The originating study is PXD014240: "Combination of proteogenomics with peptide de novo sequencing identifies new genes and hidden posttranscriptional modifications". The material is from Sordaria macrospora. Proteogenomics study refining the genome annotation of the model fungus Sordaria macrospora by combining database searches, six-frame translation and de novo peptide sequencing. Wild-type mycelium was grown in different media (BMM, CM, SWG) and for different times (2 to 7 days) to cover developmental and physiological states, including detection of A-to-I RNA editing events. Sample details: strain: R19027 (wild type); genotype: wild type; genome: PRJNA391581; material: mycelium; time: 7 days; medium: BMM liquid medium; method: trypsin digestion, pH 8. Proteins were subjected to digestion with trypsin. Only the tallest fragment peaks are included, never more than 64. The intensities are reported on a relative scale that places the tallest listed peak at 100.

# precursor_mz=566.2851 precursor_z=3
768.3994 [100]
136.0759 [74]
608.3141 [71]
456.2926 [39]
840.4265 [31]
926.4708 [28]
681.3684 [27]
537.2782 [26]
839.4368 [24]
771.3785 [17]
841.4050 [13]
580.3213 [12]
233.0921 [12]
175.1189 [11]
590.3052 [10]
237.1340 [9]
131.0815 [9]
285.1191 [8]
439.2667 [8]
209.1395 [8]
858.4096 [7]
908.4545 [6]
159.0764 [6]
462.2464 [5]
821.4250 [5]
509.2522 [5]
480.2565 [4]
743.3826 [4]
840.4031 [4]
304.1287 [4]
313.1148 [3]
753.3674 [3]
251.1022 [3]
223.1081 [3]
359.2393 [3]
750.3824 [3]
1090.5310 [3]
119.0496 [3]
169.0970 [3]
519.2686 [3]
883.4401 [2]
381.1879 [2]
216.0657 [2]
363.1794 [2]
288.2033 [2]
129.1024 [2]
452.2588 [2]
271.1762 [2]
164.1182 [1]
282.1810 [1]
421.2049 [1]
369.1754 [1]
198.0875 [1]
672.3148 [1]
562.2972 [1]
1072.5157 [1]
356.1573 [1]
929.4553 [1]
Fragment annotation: 131.0815 internal SA-CO, 136.0759 imm. Y, 159.0764 internal SA, 169.0970 internal AP, 175.1189 y1, 209.1395 a2, 223.1081 internal YS-CO, 233.0921 internal YS-H2O, 237.1340 b2, 251.1022 internal YS, 271.1762 y2-NH3, 282.1810 internal PAI, 288.2033 y2, 313.1148 internal ASN[-17.0265]G, 359.2393 y3, 363.1794 b4-H2O, 381.1879 b4, 439.2667 y4-NH3, 452.2588 a5, 456.2926 y4, 462.2464 b5-H2O, 480.2565 b5, 519.2686 b6-H2O, 537.2782 b6, 580.3213 a7, 590.3052 b7-H2O, 608.3141 b7, 681.3684 y7, 743.3826 a8, 750.3824 y8-H2O, 753.3674 b8-H2O, 768.3994 y8, 771.3785 b8, 821.4250 y9-H2O, 839.4368 y9, 840.4031 b9-H2O, 858.4096 b9, 908.4545 y10-H2O, 926.4708 y10, 929.4553 b10
Likeliest peptide: HVGSVGAYSASN[-17.0265]GAPAIR
Est. probability: 0.70